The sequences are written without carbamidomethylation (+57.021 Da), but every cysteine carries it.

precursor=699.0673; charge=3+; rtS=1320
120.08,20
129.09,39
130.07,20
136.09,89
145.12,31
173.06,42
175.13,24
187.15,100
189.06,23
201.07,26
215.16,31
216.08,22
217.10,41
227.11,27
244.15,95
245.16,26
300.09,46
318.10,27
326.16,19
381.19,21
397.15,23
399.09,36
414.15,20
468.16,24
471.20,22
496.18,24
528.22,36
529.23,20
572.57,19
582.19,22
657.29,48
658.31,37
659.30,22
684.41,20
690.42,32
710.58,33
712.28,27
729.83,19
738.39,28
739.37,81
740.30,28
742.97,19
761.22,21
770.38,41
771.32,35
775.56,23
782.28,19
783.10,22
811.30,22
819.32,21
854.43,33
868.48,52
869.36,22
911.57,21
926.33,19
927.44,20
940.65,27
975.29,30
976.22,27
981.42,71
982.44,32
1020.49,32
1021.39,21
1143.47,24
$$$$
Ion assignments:
145.12,a2
173.06,b2
175.13,y1
471.20,y4
684.41,y12^2
712.28,y6
811.30,y15^2
854.43,y16^2
911.57,y17^2
Interpretation: TATNSGPVIISQTIIQPAKR
Conf.: 99%
Formula: C91H159N27O29
Theoretical neutral mass: 2094.1797 Da
Error: +0.2 ppm
Explained intensity: 12%
Source protein: Negative elongation factor A (Nelf-A, Q86NP2)
Residues: 657-676
Taxon: Drosophila melanogaster
Observed mass: 2094.180 Da
Residues whose order the peaks leave open: T1-A2, G6-V8, I9-I14, I15-Q16, P17-K19

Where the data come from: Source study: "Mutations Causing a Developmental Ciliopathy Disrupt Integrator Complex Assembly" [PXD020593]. The study's record names Drosophila melanogaster and Homo sapiens. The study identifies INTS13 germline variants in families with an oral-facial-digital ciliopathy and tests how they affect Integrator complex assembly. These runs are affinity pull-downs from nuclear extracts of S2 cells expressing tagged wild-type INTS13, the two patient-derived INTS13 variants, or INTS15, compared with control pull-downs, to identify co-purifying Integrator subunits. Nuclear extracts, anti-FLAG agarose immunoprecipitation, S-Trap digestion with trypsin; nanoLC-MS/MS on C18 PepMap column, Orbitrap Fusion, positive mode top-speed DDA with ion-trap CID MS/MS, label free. Protease used: trypsin. Acquired on Orbitrap Fusion. Low-resolution MS/MS; allow 0.5 m/z on fragment masses.